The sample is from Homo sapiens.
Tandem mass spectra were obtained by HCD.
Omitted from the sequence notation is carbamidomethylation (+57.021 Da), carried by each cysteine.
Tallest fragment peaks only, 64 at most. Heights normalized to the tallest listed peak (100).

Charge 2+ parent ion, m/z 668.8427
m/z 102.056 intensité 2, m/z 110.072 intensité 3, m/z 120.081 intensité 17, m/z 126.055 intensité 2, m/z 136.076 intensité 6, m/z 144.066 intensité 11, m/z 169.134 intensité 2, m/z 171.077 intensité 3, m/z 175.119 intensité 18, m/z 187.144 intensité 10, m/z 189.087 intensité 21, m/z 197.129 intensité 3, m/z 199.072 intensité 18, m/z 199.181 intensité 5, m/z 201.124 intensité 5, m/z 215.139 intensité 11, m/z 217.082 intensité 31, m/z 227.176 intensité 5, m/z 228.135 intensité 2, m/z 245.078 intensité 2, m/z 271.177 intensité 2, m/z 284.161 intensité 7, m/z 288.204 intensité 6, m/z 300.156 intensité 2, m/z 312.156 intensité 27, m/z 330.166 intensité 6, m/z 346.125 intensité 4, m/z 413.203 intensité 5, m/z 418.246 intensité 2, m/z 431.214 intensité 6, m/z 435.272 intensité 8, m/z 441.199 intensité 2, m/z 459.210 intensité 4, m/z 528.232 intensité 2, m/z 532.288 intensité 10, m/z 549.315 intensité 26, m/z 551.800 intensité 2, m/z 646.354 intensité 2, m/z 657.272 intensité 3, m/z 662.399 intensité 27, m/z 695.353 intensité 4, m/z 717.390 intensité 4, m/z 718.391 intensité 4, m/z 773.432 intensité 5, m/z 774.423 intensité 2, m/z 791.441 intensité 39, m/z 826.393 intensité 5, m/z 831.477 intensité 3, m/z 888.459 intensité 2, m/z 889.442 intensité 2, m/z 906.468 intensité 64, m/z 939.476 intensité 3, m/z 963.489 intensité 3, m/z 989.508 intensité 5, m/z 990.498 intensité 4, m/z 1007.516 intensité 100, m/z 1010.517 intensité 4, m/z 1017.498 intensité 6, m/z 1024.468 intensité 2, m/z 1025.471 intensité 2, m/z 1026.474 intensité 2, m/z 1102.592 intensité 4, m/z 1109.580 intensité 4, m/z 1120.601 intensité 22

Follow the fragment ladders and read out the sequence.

Precursor (2+) at m/z 668.8427: neutral mass 1335.671 Da.

y series (read from the C-terminus; start 19.018, water plus a proton):
y1 175.119: +156.101 = R
y2 288.204: +113.085 = L/I
y3 435.272: +147.068 = F
y4 549.315: +114.043 = N
y5 662.399: +113.084 = L/I
y6 791.441: +129.042 = E
y7 906.468: +115.027 = D
y8 1007.516: +101.048 = T
y9 1120.601: +113.085 = L/I
The gap from the last y ion to the whole peptide (MH+) is 216.08, which corresponds to maybe D + T, or E + S; order not shown

b series read N-terminus first; origin at a proton (1.007):
b2 217.082: +216.075 = maybe D + T, or E + S; order not shown
b3 330.166: +113.084 = L/I
b4 431.214: +101.048 = T

That gives [216.075 Da]LTDELNFLR; these steps do not settle the rest. Mass does not tell L from I, so L stands for either.

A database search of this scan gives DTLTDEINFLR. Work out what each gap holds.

- DT: calculated 216.075, observed 216.075
Its calculated mass is 1335.667 Da, and the precursor gives 1335.671.

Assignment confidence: 99%
Annotation:
1007.52: y8
906.47: y7
791.44: y6
217.08: b2
312.16: b3-H2O
662.40: y5
549.32: y4
1120.60: y9
189.09: a2
199.07: b2-H2O
175.12: y1
120.08: Imm-F
215.14: int. TL
187.14: int. TL-CO
532.29: y4-NH3
435.27: y3
330.17: b3
288.20: y2
431.21: b4
413.20: b4-H2O
989.51: y8-H2O
773.43: y6-H2O
346.13: int. TDE
1102.59: y9-H2O
990.50: y8-NH3
459.21: int. LTDE
197.13: int. TL-H2O
657.27: b6-H2O
418.25: y3-NH3
228.14: int. IN
889.44: y7-NH3
551.80: y9-H2O++
102.06: Imm-E
245.08: int. DE
888.46: y7-H2O
271.18: y2-NH3
528.23: b5-H2O